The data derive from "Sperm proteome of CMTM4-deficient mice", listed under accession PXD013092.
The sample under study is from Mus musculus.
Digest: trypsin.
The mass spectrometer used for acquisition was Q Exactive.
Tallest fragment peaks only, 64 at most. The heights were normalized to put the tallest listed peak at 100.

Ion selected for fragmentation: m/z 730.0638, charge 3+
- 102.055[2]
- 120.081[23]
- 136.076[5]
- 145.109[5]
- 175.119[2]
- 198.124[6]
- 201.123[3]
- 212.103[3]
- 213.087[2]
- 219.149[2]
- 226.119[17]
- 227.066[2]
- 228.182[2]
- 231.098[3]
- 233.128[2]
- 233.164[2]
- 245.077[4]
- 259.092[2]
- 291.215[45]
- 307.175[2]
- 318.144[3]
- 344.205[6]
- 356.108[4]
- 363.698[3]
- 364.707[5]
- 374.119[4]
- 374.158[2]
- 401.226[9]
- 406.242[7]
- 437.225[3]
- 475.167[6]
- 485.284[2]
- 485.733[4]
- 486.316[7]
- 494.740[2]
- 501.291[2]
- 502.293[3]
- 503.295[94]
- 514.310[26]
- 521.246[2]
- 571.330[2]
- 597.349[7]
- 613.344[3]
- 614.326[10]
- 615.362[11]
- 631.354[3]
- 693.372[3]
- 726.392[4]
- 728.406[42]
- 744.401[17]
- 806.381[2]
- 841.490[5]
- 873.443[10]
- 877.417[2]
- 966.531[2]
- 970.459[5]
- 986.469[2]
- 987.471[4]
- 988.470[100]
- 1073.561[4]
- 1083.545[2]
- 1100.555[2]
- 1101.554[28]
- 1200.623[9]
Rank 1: (itraq4)-AQGLTEEDIVFLPQPDK(itraq4) (very strong)
PTMs: an iTRAQ 4-plex tag on the N-terminus and an iTRAQ 4-plex tag on K17
Chemical formula: C93[13C]6H158N22[15N]2O31
Calculated monoisotopic mass: 2187.1667 Da
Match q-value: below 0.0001
Species: Mus musculus
Measured neutral mass: 2187.170 Da
Order taken from the database: A1-Q2
Peak labels:
mz,ion
102.055,imm. E
120.081,imm. F
145.109,tag ion
198.124,PQ-CO internal
213.087,PD internal
226.119,PQ internal
227.066,ED-H2O internal
231.098,TE internal
245.077,ED internal
259.092,EE internal
291.215,y1+
307.175,y4-H2O++
344.205,b2+
356.108,EED-H2O internal
364.707,y5++
374.119,EED internal
401.226,b3+
406.242,y2+
475.167,TEED internal
485.284,y3-H2O+
486.316,a4+
503.295,y3+
514.310,b4+
597.349,b5-H2O+
613.344,y4-H2O+
614.326,y4-NH3+
615.362,b5+
631.354,y4+
726.392,b6-H2O+
728.406,y5+
744.401,b6+
841.490,y6+
873.443,b7+
970.459,b8-H2O+
988.470,b8+
1073.561,a9+
1083.545,b9-H2O+
1101.554,b9+
1200.623,b10+